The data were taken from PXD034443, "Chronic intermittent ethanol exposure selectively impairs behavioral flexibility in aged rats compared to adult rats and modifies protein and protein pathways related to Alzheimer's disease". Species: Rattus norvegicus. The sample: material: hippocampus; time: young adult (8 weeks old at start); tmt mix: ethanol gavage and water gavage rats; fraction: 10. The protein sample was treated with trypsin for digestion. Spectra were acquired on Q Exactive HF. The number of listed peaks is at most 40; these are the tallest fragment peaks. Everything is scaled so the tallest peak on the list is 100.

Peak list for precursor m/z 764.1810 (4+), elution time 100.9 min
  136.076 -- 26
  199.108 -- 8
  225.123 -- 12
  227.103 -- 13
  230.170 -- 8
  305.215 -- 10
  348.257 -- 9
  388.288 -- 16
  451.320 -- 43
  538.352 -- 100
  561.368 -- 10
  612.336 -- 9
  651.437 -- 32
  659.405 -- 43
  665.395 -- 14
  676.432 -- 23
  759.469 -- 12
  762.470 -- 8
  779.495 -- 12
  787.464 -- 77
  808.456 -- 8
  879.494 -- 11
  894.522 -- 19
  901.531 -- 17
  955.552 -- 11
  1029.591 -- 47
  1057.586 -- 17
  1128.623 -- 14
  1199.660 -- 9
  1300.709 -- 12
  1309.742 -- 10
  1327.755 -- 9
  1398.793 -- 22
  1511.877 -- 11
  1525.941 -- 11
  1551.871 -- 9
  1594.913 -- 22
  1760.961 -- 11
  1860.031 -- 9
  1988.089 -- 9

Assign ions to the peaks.
imm(Y): 136.076
PE-CO internal: 199.108
b2-H2O: 225.123
PE internal: 227.103
whole tag: 305.215
y1: 451.320
y2: 538.352
K(tmtpro)Q internal: 561.368
y3: 651.437
PEK(tmtpro) internal: 659.405
y4-NH3: 762.470
y4: 779.495
PEK(tmtpro)Q internal: 787.464
y5: 894.522
b5: 901.531
PEK(tmtpro)QPA internal: 955.552
b6: 1029.591
y6: 1057.586
y7: 1128.623
y8: 1199.660
y9: 1300.709
b12-H2O: 1551.871

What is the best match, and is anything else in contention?
1. (ac)-SLPEK(tmtpro)QPASLTAALTAAYDQLSK(tmtpro) - 0.99

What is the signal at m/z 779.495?
Ion: y4. m/z: 779.495. Corresponds to the last 4 residues (QLSK), charge 1+.

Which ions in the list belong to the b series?
b5 and b6.